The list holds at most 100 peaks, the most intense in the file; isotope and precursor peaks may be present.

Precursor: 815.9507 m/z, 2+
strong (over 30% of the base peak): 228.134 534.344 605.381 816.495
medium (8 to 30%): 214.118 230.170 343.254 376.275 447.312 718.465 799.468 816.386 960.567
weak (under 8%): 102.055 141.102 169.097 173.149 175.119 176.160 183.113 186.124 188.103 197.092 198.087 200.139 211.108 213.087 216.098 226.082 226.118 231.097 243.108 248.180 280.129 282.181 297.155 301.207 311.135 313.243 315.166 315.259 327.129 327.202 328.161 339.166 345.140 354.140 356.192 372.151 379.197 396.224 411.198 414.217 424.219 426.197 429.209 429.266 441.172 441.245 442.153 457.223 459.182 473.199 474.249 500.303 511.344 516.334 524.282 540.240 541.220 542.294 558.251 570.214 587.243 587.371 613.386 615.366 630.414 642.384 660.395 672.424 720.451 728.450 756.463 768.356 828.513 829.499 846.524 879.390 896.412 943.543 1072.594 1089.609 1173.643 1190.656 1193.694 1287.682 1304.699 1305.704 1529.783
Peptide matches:
* INVNTENQIASAK[+229.1629], very strong, 99%
PTMs: a TMT 6/10/11-plex tag on K13 | Formula: C66[13C]4H120N19[15N]O24 | Theoretical neutral mass: 1629.8889 Da | Error: -1.3 ppm | Share of listed intensity explained: 59% | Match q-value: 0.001 | Protein match: Fructose-bisphosphate aldolase (fba, P67477) | Position in protein: 230-242 | Protein's organism: Staphylococcus aureus | Residues whose order the peaks leave open: I1-N2
Fragment annotation:
ion	m/z
y_1	376.275
y_2	447.312
y_3	534.344
y_4	605.381
y_5	718.465
y_6	846.524
y_7	960.567
y_8	1089.609
y_9	1190.656
y_10	1304.699
b_2	228.134
b_3	327.202
b_4	441.245
b_5	542.294
y_3-H2O	516.334
y_4-H2O	587.371
y_6-H2O	828.513
y_6-NH3	829.499
y_7-NH3	943.543
y_10-NH3	1287.682
b_2-NH3	211.108
b_4-NH3	424.219
b_5-H2O	524.282
b_7-NH3	768.356
b_8-NH3	896.412
a_2	200.139
int. NV-CO	186.124
int. NT-CO	188.103
int. NT-H2O	198.087
int. TE-H2O	213.087
int. NV	214.118
int. NT	216.098
int. TE	231.097
int. NQ	243.108
int. VNT-H2O	297.155
int. VNT	315.166
int. NTE-H2O	327.129
int. NVN	328.161
int. NTE	345.140
int. ENQ-H2O	354.140
int. NQI	356.192
int. ENQ	372.151
int. NVNT	429.209
int. NTEN	459.182
int. TENQ	473.199
immonium E	102.055
tag ion	230.170

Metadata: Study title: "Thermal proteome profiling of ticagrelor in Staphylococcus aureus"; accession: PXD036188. Species of origin: Staphylococcus aureus. Cells or lysate treated with ticagrelor doses, heated across a temperature range; soluble protein collected, processed by modified SP3, trypsin-digested, TMT-labelled, analysed by shotgun LC-MS/MS on a Q Exactive Orbitrap. Recorded for this sample: tmt mix: ticagrelor doses and temperatures (2D thermal proteome profiling). Enzyme used for proteolysis: trypsin. Measurements were performed with Q Exactive as the instrument.